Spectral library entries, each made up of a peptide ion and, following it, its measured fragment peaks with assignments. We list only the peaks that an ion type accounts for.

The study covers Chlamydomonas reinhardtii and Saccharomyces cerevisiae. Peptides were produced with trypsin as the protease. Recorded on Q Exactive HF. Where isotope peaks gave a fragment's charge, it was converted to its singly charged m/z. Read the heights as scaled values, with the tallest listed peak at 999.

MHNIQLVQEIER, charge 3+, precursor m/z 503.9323
110.0717,93 "imm(H)"
175.1195,364 "y1"
185.1649,144 "internal LV-CO"
200.1408,131 "internal NI-CO"
213.1611,71 "internal LV"
228.1350,117 "internal NI"
269.1053,156 "b2"
383.1495,230 "b3"
417.2467,211 "y3"
496.2331,181 "b4"
528.2813,64 "y4-H2O"
546.2892,328 "y4"
607.2709,63 "b5-NH3"
624.2929,572 "b5"
656.3383,219 "y5-H2O"
657.3224,286 "y5-NH3"
674.3470,999 "y5"
720.3494,105 "b6-NH3"
737.3735,412 "b6"
773.4160,222 "y6"
P(correct): 99%